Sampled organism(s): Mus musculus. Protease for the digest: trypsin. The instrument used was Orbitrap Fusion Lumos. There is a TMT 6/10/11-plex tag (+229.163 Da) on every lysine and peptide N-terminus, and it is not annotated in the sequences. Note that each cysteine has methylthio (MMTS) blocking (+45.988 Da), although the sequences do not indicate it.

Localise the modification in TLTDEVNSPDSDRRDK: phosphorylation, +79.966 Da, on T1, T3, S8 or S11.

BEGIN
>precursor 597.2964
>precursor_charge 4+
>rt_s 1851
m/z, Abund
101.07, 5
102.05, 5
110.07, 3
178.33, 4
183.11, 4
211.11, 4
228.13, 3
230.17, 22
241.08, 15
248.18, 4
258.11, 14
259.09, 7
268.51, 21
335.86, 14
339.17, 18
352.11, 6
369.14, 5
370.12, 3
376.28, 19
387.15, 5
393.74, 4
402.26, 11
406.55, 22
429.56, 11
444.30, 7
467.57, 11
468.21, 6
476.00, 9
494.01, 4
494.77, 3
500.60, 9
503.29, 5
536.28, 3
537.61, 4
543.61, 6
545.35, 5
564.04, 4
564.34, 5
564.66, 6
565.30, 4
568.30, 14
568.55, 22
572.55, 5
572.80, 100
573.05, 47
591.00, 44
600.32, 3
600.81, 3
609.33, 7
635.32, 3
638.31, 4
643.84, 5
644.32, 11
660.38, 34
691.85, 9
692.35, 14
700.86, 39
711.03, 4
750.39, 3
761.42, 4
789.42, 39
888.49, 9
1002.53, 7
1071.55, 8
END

TLTDEVNS(ph)PDSDRRDK, modified at S8. y6 3+ at 335.86, y8 3+ at 406.55 and y8 2+ at 609.33 will fit S8 but will not fit S11. The ion evidence from b4 at 660.38, b5 at 789.42 and b6 at 888.49 matches a modified S8 and not a modification on T3. Take b4 at 660.38, b5 at 789.42 and b6 at 888.49: this evidence fits S8 and not T1.

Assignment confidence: very strong
Fragment matches: 572.80 -> precursor-H3PO4 4+; 573.05 -> precursor-H3PO4 4+ isotope; 700.86 -> y10-H3PO4 2+; 789.42 -> b5; 660.38 -> b4; 230.17 -> intact tag; 406.55 -> y8 3+; 268.51 -> y4 3+; 376.28 -> y1; 335.86 -> y6 3+; 402.26 -> y4 2+; 888.49 -> b6; 1071.55 -> b8-H3PO4; 609.33 -> y8 2+; 444.30 -> b2; 1002.53 -> b7; 503.29 -> y6 2+; 545.35 -> b3; 102.05 -> imm(E); 643.84 -> y9-H3PO4 2+; 761.42 -> a5; 393.74 -> y4-NH3 2+; 600.32 -> y8-H2O 2+; 600.81 -> y8-NH3 2+; 750.39 -> y11-H3PO4 2+; 494.77 -> y6-NH3 2+